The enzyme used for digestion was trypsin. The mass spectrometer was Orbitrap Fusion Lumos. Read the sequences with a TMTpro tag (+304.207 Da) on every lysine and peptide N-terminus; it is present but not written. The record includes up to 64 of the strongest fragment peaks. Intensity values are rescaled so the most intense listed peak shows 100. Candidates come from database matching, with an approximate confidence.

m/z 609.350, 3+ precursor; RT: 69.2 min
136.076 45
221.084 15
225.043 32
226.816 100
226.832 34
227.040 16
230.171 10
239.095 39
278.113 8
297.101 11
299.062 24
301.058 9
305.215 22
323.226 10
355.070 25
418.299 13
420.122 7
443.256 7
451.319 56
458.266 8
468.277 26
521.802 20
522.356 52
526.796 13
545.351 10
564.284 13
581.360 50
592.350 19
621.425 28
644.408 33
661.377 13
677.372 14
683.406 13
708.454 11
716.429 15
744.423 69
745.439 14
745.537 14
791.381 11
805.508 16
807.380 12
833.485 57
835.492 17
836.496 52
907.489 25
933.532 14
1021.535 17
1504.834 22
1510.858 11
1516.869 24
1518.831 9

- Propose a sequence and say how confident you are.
  * YLYYNPSVAK (firm)

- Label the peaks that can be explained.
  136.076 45 immonium Y
221.084 15 unassigned
225.043 32 unassigned
226.816 100 unassigned
226.832 34 unassigned
227.040 16 unassigned
230.171 10 unassigned
239.095 39 unassigned
278.113 8 unassigned
297.101 11 unassigned
299.062 24 unassigned
301.058 9 unassigned
305.215 22 intact tag
323.226 10 unassigned
355.070 25 unassigned
418.299 13 unassigned
420.122 7 unassigned
443.256 7 unassigned
451.319 56 y1
458.266 8 unassigned
468.277 26 b1
521.802 20 unassigned
522.356 52 y2
526.796 13 unassigned
545.351 10 unassigned
564.284 13 unassigned
581.360 50 b2
592.350 19 unassigned
621.425 28 y3
644.408 33 unassigned
661.377 13 unassigned
677.372 14 unassigned
683.406 13 unassigned
708.454 11 y4
716.429 15 a3
744.423 69 b3
745.439 14 unassigned
745.537 14 unassigned
791.381 11 unassigned
805.508 16 y5
807.380 12 unassigned
833.485 57 unassigned
835.492 17 unassigned
836.496 52 unassigned
907.489 25 b4
933.532 14 unassigned
1021.535 17 b5
1504.834 22 unassigned
1510.858 11 unassigned
1516.869 24 unassigned
1518.831 9 unassigned

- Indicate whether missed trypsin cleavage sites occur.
  There are none.

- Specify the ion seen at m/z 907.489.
  m/z 907.489 is b4: the first 4 residues (YLYY), charge 1+.

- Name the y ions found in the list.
  y1, y2, y3, y4 and y5.

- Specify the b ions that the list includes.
  b1, b2, b3, b4 and b5.